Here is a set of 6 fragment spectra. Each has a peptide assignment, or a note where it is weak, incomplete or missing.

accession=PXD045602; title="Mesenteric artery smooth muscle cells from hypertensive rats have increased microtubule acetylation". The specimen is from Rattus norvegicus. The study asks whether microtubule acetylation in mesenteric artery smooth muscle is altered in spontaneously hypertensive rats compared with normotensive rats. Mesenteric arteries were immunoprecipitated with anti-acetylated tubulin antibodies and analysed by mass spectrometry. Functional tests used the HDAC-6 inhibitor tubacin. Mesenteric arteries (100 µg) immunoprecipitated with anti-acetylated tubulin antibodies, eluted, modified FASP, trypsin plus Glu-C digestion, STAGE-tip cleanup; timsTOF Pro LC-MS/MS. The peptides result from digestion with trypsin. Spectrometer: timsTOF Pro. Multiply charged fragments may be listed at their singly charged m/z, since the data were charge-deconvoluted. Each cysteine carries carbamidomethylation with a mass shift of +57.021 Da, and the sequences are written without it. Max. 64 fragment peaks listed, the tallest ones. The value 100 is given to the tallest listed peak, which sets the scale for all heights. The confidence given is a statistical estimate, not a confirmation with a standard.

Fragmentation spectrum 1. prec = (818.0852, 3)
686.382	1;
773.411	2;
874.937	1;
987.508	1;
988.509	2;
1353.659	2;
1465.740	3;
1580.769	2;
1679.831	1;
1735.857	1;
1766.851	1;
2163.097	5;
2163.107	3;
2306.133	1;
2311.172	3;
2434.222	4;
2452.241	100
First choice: AAFPTTKTYFSHIDVSPGSAQVK 90%
Interpreted peaks:
686.382	1 (y7);
773.411	2 (y8);
874.937	1 (b16-H2O++);
987.508	1 (y10);
988.509	2 (unassigned);
1353.659	2 (unassigned);
1465.740	3 (b13);
1580.769	2 (b14);
1679.831	1 (b15);
1735.857	1 (y16);
1766.851	1 (b16);
2163.097	5 (unassigned);
2163.107	3 (y20);
2306.133	1 (b22);
2311.172	3 (unassigned);
2434.222	4 (unassigned);
2452.241	100 (parent)

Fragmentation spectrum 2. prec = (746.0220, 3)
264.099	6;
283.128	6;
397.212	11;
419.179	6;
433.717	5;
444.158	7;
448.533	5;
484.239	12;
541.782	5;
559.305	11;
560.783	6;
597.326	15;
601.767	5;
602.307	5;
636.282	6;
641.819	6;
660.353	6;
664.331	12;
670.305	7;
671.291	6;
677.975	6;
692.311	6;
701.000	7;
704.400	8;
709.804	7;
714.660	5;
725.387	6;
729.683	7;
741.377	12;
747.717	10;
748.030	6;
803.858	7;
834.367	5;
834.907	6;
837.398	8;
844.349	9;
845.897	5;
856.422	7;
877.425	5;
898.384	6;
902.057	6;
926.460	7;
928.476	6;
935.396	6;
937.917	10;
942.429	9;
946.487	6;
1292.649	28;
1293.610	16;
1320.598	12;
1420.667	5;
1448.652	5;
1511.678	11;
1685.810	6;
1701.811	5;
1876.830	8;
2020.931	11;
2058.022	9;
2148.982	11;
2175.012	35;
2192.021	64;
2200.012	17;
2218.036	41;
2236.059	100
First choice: SKELTTEIDNNIEQISSYK plus an aluminium ion in place of three protons (+23.958 Da), site not determined 40%
Interpreted peaks:
264.099	6 (unassigned);
283.128	6 (unassigned);
397.212	11 (y3);
419.179	6 (unassigned);
433.717	5 (unassigned);
444.158	7 (unassigned);
448.533	5 (unassigned);
484.239	12 (y4);
541.782	5 (unassigned);
559.305	11 (b5);
560.783	6 (unassigned);
597.326	15 (y5);
601.767	5 (unassigned);
602.307	5 (unassigned);
636.282	6 (unassigned);
641.819	6 (unassigned);
660.353	6 (b6);
664.331	12 (unassigned);
670.305	7 (unassigned);
671.291	6 (unassigned);
677.975	6 (unassigned);
692.311	6 (unassigned);
701.000	7 (unassigned);
704.400	8 (unassigned);
709.804	7 (unassigned);
714.660	5 (unassigned);
725.387	6 (y6);
729.683	7 (unassigned);
741.377	12 (unassigned);
747.717	10 (unassigned);
748.030	6 (unassigned);
803.858	7 (unassigned);
834.367	5 (unassigned);
834.907	6 (unassigned);
837.398	8 (y7-NH3);
844.349	9 (unassigned);
845.897	5 (unassigned);
856.422	7 (unassigned);
877.425	5 (unassigned);
898.384	6 (unassigned);
902.057	6 (unassigned);
926.460	7 (unassigned);
928.476	6 (unassigned);
935.396	6 (unassigned);
937.917	10 (y16-NH3++);
942.429	9 (unassigned);
946.487	6 (unassigned);
1292.649	28 (unassigned);
1293.610	16 (y11-NH3);
1320.598	12 (unassigned);
1420.667	5 (unassigned);
1448.652	5 (unassigned);
1511.678	11 (b13);
1685.810	6 (unassigned);
1701.811	5 (unassigned);
1876.830	8 (unassigned);
2020.931	11 (y17);
2058.022	9 (unassigned);
2148.982	11 (y18);
2175.012	35 (unassigned);
2192.021	64 (unassigned);
2200.012	17 (unassigned);
2218.036	41 (unassigned);
2236.059	100 (parent)

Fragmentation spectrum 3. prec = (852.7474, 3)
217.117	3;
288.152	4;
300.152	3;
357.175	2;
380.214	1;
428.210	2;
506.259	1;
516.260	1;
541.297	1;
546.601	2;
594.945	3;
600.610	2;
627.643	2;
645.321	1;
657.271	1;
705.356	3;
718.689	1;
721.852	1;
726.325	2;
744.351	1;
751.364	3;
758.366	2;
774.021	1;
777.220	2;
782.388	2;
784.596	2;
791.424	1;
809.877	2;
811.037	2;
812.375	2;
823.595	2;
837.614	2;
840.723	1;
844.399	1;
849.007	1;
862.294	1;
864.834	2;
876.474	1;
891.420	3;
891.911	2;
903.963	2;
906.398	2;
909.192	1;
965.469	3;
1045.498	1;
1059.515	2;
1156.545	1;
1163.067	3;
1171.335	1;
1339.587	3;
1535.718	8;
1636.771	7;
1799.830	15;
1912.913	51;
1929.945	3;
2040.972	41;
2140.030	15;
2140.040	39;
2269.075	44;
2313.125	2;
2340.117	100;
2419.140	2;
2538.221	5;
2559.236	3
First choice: HQITDTTNGHYAPVTYIQVEAPT 80%
Interpreted peaks:
217.117	3 (y2);
288.152	4 (y3);
300.152	3 (int. VEA);
357.175	2 (int. QVE);
380.214	1 (unassigned);
428.210	2 (int. QVEA);
506.259	1 (int. TYIQ);
516.260	1 (y5);
541.297	1 (unassigned);
546.601	2 (unassigned);
594.945	3 (unassigned);
600.610	2 (unassigned);
627.643	2 (unassigned);
645.321	1 (unassigned);
657.271	1 (unassigned);
705.356	3 (unassigned);
718.689	1 (unassigned);
721.852	1 (unassigned);
726.325	2 (unassigned);
744.351	1 (unassigned);
751.364	3 (unassigned);
758.366	2 (unassigned);
774.021	1 (unassigned);
777.220	2 (unassigned);
782.388	2 (unassigned);
784.596	2 (unassigned);
791.424	1 (unassigned);
809.877	2 (b15-H2O++);
811.037	2 (unassigned);
812.375	2 (unassigned);
823.595	2 (unassigned);
837.614	2 (unassigned);
840.723	1 (unassigned);
844.399	1 (unassigned);
849.007	1 (unassigned);
862.294	1 (unassigned);
864.834	2 (unassigned);
876.474	1 (unassigned);
891.420	3 (b16-H2O++);
891.911	2 (b16-NH3++);
903.963	2 (unassigned);
906.398	2 (unassigned);
909.192	1 (unassigned);
965.469	3 (unassigned);
1045.498	1 (unassigned);
1059.515	2 (unassigned);
1156.545	1 (unassigned);
1163.067	3 (unassigned);
1171.335	1 (unassigned);
1339.587	3 (b12);
1535.718	8 (b14);
1636.771	7 (b15);
1799.830	15 (b16);
1912.913	51 (b17);
1929.945	3 (unassigned);
2040.972	41 (b18);
2140.030	15 (unassigned);
2140.040	39 (b19);
2269.075	44 (b20);
2313.125	2 (unassigned);
2340.117	100 (b21);
2419.140	2 (y22);
2538.221	5 (unassigned);
2559.236	3 (unassigned)

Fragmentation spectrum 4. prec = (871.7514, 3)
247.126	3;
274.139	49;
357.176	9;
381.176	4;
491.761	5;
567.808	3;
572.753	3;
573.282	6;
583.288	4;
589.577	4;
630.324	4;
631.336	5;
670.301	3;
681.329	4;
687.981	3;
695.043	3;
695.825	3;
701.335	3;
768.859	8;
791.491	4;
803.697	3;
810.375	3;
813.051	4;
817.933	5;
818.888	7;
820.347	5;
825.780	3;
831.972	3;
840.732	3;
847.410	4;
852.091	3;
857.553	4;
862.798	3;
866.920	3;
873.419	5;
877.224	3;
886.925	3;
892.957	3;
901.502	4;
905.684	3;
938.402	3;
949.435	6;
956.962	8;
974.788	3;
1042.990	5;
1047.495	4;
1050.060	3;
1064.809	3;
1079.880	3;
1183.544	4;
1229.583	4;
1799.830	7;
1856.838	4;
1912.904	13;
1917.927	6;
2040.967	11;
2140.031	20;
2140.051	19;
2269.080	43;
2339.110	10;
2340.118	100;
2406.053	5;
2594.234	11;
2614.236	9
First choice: HQITDTTNGHYAPVTYIQVEAPTG 85%
Interpreted peaks:
247.126	3 (unassigned);
274.139	49 (y3);
357.176	9 (int. QVE);
381.176	4 (unassigned);
491.761	5 (unassigned);
567.808	3 (unassigned);
572.753	3 (unassigned);
573.282	6 (y6);
583.288	4 (unassigned);
589.577	4 (unassigned);
630.324	4 (unassigned);
631.336	5 (unassigned);
670.301	3 (b12++);
681.329	4 (unassigned);
687.981	3 (unassigned);
695.043	3 (unassigned);
695.825	3 (unassigned);
701.335	3 (unassigned);
768.859	8 (unassigned);
791.491	4 (unassigned);
803.697	3 (unassigned);
810.375	3 (b15-NH3++);
813.051	4 (unassigned);
817.933	5 (unassigned);
818.888	7 (b15++);
820.347	5 (unassigned);
825.780	3 (unassigned);
831.972	3 (unassigned);
840.732	3 (unassigned);
847.410	4 (unassigned);
852.091	3 (unassigned);
857.553	4 (unassigned);
862.798	3 (unassigned);
866.920	3 (unassigned);
873.419	5 (unassigned);
877.224	3 (unassigned);
886.925	3 (unassigned);
892.957	3 (unassigned);
901.502	4 (unassigned);
905.684	3 (unassigned);
938.402	3 (unassigned);
949.435	6 (unassigned);
956.962	8 (b17++);
974.788	3 (unassigned);
1042.990	5 (unassigned);
1047.495	4 (unassigned);
1050.060	3 (unassigned);
1064.809	3 (unassigned);
1079.880	3 (unassigned);
1183.544	4 (unassigned);
1229.583	4 (y23-H2O++);
1799.830	7 (b16);
1856.838	4 (unassigned);
1912.904	13 (b17);
1917.927	6 (y18);
2040.967	11 (b18);
2140.031	20 (unassigned);
2140.051	19 (b19);
2269.080	43 (b20);
2339.110	10 (unassigned);
2340.118	100 (b21);
2406.053	5 (unassigned);
2594.234	11 (unassigned);
2614.236	9 (unassigned)

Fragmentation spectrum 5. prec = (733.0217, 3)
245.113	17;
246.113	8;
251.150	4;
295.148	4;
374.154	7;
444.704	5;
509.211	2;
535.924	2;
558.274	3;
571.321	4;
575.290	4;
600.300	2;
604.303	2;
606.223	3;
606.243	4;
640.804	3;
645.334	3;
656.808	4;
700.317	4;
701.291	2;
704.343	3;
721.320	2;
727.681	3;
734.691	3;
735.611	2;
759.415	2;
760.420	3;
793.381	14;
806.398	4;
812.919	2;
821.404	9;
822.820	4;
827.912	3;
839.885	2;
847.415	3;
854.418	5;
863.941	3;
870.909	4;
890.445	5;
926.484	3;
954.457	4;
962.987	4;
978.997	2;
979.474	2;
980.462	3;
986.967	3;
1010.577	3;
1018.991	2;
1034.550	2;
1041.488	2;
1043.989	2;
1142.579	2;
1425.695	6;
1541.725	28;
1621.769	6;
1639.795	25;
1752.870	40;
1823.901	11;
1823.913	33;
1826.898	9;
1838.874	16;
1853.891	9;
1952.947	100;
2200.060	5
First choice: HLNDDVVKIDFEDVIAEPE 99%
Interpreted peaks:
245.113	17 (y2);
246.113	8 (unassigned);
251.150	4 (b2);
295.148	4 (unassigned);
374.154	7 (y3);
444.704	5 (unassigned);
509.211	2 (unassigned);
535.924	2 (unassigned);
558.274	3 (y5);
571.321	4 (unassigned);
575.290	4 (b10++);
600.300	2 (unassigned);
604.303	2 (unassigned);
606.223	3 (unassigned);
606.243	4 (unassigned);
640.804	3 (unassigned);
645.334	3 (unassigned);
656.808	4 (unassigned);
700.317	4 (unassigned);
701.291	2 (unassigned);
704.343	3 (b12-H2O++);
721.320	2 (unassigned);
727.681	3 (unassigned);
734.691	3 (unassigned);
735.611	2 (unassigned);
759.415	2 (unassigned);
760.420	3 (unassigned);
793.381	14 (b7);
806.398	4 (unassigned);
812.919	2 (unassigned);
821.404	9 (unassigned);
822.820	4 (unassigned);
827.912	3 (unassigned);
839.885	2 (unassigned);
847.415	3 (unassigned);
854.418	5 (unassigned);
863.941	3 (unassigned);
870.909	4 (unassigned);
890.445	5 (unassigned);
926.484	3 (unassigned);
954.457	4 (unassigned);
962.987	4 (unassigned);
978.997	2 (unassigned);
979.474	2 (unassigned);
980.462	3 (unassigned);
986.967	3 (unassigned);
1010.577	3 (unassigned);
1018.991	2 (unassigned);
1034.550	2 (b9);
1041.488	2 (unassigned);
1043.989	2 (unassigned);
1142.579	2 (unassigned);
1425.695	6 (b12);
1541.725	28 (unassigned);
1621.769	6 (b14-H2O);
1639.795	25 (b14);
1752.870	40 (b15);
1823.901	11 (unassigned);
1823.913	33 (b16);
1826.898	9 (unassigned);
1838.874	16 (unassigned);
1853.891	9 (unassigned);
1952.947	100 (b17);
2200.060	5 (unassigned)

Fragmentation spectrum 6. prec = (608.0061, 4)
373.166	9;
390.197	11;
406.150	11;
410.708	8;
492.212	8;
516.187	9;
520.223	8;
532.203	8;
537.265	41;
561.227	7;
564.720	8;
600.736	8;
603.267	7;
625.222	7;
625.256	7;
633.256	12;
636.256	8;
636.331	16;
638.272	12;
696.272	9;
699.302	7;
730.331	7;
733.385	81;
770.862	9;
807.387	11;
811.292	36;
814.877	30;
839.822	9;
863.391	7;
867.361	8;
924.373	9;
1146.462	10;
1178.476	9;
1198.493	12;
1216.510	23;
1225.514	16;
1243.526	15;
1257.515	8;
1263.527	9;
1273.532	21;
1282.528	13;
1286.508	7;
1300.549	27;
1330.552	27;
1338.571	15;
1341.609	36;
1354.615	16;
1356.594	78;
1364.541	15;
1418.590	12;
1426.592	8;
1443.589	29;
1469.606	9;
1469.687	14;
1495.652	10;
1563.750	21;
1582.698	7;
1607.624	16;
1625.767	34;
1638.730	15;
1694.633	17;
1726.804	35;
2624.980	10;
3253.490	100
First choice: no reliable match